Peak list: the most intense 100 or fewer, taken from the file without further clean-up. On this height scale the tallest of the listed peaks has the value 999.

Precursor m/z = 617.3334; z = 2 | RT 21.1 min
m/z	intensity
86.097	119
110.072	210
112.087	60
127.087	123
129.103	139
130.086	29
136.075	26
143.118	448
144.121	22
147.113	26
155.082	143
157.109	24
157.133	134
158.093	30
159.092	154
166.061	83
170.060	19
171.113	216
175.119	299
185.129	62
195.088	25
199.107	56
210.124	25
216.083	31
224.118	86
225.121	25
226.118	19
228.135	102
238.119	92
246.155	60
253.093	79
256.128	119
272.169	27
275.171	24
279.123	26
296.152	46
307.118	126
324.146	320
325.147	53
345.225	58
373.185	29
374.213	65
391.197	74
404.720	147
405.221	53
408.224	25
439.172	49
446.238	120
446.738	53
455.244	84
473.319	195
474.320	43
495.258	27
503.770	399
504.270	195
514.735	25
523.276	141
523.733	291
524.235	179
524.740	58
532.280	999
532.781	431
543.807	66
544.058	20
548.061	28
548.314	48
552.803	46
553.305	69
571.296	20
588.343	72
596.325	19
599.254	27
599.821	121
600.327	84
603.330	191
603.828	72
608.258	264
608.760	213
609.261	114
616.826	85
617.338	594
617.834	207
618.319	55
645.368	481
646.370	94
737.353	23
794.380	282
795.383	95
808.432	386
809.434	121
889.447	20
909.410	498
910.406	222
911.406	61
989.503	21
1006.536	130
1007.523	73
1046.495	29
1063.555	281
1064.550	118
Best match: GIGPTYGDKVAR
ID confidence: 99%
Precursor mass error: +0.7 ppm; Explained intensity: 58%; Bonds covered: 10 of 11; From protein: Adenylosuccinate synthetase (purA, Q0RBA3); Species: Frankia alni; Neutral mass: 1232.652 Da; Order not shown by the fragments: G1-I2
Labelled peaks: 86.097 Imm-L/I, 112.087 Imm-R-NH3, 127.087 internal-GP-CO, 136.075 Imm-Y, 143.118 a2, 144.121 a2 iso1, 155.082 internal-GP, 157.109 y1-H2O, 158.093 y1-NH3, 171.113 b2, 175.119 y1, 199.107 internal-PT, 210.124 b3-H2O, 228.135 b3, 238.119 internal-GPT-H2O, 246.155 y2, 256.128 internal-GPT, 345.225 y3, 404.720 y7 2+, 405.221 y7 2+ iso1, 408.224 b5-H2O, 446.238 y8-H2O 2+, 446.738 y8-H2O 2+ iso1, 455.244 y8 2+, 473.319 y4, 474.320 y4 iso1, 495.258 y9-NH3 2+, 503.770 y9 2+, 504.270 y9 2+ iso1, 523.276 y10-H2O 2+, 532.280 y10 2+, 532.781 y10 2+ iso1, 588.343 y5, 617.338 p 2+, 617.834 p 2+ iso1, 645.368 y6, 646.370 y6 iso1, 808.432 y7, 809.434 y7 iso1, 889.447 b9, 989.503 y9-NH3, 1006.536 y9, 1063.555 y10, 1064.550 y10 iso1
Likely co-fragmented peptide: WHDGSFEAQR, 2+, precursor 616.77. Ions: 324.146 b2, 374.213 y3, 439.172 b3, 794.380 y7, 909.410 y8

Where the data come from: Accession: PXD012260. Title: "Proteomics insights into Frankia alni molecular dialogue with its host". The sample was taken from Frankia alni ACN14a. Experimental condition: strain: ACN14a. Digestion enzyme: trypsin. Mass spectrometer used: Q Exactive.